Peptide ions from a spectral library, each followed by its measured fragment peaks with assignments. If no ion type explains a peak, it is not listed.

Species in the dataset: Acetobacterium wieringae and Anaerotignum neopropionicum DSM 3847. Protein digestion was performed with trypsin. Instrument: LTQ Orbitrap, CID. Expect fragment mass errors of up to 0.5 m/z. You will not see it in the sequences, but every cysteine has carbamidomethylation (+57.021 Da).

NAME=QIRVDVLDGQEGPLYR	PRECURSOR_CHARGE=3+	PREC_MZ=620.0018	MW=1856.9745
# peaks
1034.58; 13 = y9 | 939.67; 6 = b8 | 919.49; 3 = y8 | 824.56; 17 = b7 | 761.01; 15 = b14²⁺
734.44; 39 = y6 | 711.34; 17 = b6 | 655.77; 9 = b12²⁺ | 647.10; 20 = b12-H2O²⁺ | 612.40; 8 = b5
605.53; 100 = y5 | 553.99; 20 = b10-H2O²⁺ | 548.42; 10 = y4 | 517.93; 6 = y9²⁺ | 451.46; 8 = y3 or y8-H2O²⁺
Probability correct: 0.99

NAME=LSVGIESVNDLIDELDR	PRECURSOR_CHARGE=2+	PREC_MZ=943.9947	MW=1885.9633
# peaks
1588.72; 10 = y14 iso1 | 1587.58; 9 = y14 | 1531.78; 3 = y13 iso1 | 1530.60; 8 = y13 | 1466.78; 7 = b14-H2O
1418.76; 21 = y12 iso1 | 1417.60; 64 = y12 | 1400.66; 8 = y12-H2O iso1 | 1399.66; 9 = y12-H2O | 1356.80; 3 = b13 iso1
1355.86; 4 = b13 | 1289.75; 25 = y11 iso1 | 1288.67; 58 = y11 | 1240.47; 12 = b12 | 1202.66; 12 = y10 iso1
1201.61; 17 = y10 | 1127.56; 5 = b11 | 1103.61; 21 = y9 iso1 | 1102.64; 100 = y9 | 1014.57; 6 = b10
996.60; 5 = b10-H2O | 989.52; 4 = y8 iso1 | 988.53; 17 = y8 | 874.58; 4 = y7 iso1 | 873.56; 21 = y7
844.18; 33 = y15²⁺ | 794.72; 8 = y14²⁺ | 785.41; 5 = b8 | 761.49; 6 = y6 iso1 | 760.35; 22 = y6
648.36; 6 = y5 iso1 | 647.40; 75 = y5 | 599.40; 6 = b6 | 581.39; 9 = b6-H2O | 532.42; 18 = y4
452.19; 4 = b5-H2O | 403.38; 7 = y3 | 339.09; 5 = b4-H2O
Probability correct: 0.99